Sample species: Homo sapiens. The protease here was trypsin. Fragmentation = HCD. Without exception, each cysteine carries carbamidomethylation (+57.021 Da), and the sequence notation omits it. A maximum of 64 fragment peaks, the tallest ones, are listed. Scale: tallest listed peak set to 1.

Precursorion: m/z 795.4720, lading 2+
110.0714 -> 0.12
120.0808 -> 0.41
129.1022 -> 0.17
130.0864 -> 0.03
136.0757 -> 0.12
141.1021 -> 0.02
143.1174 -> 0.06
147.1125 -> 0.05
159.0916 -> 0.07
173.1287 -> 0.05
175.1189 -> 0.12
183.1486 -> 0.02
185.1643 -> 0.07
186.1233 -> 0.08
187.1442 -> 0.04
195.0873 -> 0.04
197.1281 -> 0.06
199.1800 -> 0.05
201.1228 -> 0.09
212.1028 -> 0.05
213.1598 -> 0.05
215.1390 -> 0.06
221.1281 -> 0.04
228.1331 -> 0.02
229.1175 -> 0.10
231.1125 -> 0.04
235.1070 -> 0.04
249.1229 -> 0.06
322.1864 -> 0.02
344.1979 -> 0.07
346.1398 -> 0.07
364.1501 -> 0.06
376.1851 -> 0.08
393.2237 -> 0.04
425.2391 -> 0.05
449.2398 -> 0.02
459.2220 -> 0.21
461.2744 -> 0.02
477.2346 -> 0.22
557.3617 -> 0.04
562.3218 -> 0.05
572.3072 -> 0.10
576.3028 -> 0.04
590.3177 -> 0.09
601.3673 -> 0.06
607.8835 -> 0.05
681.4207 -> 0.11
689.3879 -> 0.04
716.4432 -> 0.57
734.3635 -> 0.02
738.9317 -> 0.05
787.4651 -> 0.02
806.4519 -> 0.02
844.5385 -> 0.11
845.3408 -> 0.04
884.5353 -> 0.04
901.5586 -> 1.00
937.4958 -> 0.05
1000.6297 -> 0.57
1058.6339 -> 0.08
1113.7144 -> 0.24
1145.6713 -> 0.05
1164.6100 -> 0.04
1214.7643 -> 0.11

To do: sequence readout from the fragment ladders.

Neutral precursor mass: 1588.929 Da, from m/z 795.4720 at charge 2+.

The y series goes from the C-terminus, and its starting value is water plus a proton (19.018):
y1 175.1189: +156.1011 = R
y2 322.1864: +147.0675 = F
y3 393.2237: +71.0373 = A
y(n) 716.4432: +323.2195 = a stretch that the mass alone does not identify
y(n) 844.5385: +128.0953 = K
y(n) 901.5586: +57.0201 = G
y(n) 1000.6297: +99.0711 = V
y(n) 1113.7144: +113.0847 = L/I
y(n) 1214.7643: +101.0499 = T
Remaining mass between the last y ion and MH+: 375.17 = a stretch that the mass alone does not identify

b-ion series, N-terminus onward, starting at 1.007 (a proton):
b2 229.1175: +228.1102 = maybe D + L/I, or E + V, or M + P; order not shown
b3 376.1851: +147.0676 = F
b4 477.2346: +101.0495 = T
b5 590.3177: +113.0831 = L/I
b6 689.3879: +99.0702 = V

So far the sequence reads {228.1102}FTLVGK{323.2195}AFR, with masses in place of the unread parts. L is written for L/I.

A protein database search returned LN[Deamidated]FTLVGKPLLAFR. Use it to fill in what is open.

228.1102: LN[Deamidated], 228.111 by calculation
323.2195: PLL, 323.221 by calculation
Calculated mass 1588.934 Da; observed 1588.929 Da.

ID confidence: 99%
Annotated peaks: 120.08: immonium F; 175.12: y1; 185.16: internal LV-CO; 186.12: internal GK; 187.14: internal TL-CO; 197.13: internal TL-H2O; 201.12: a2; 213.16: internal LV; 215.14: internal TL; 221.13: internal FT-CO; 229.12: b2; 231.11: internal FT-H2O; 249.12: internal FT; 322.19: y2; 346.14: internal N[Deamidated]FT-H2O; 364.15: internal N[Deamidated]FT; 376.19: b3; 393.22: y3; 449.24: a4; 459.22: b4-H2O; 461.27: internal FTLV; 477.23: b4; 557.36: y10++; 562.32: a5; 572.31: b5-H2O; 590.32: b5; 607.88: y11++; 681.42: y12++; 689.39: b6; 716.44: y6; 738.93: y13++; 844.54: y7; 884.54: y8-NH3; 901.56: y8; 1000.63: y9; 1113.71: y10; 1214.76: y11